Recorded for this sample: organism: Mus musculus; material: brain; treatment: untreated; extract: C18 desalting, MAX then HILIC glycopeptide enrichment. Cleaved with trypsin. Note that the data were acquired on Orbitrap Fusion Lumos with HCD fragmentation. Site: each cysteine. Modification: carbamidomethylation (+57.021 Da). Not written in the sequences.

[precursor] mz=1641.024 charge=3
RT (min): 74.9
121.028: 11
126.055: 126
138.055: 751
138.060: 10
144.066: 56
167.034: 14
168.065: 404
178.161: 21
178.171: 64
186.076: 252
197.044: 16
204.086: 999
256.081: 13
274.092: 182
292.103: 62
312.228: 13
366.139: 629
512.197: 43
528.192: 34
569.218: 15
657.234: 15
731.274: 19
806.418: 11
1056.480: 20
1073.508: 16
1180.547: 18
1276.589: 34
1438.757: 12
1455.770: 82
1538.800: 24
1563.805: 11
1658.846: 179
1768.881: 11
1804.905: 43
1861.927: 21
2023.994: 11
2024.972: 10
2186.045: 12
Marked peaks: -
Leading candidate: no reliable match
Observed mass: 4920.050 Da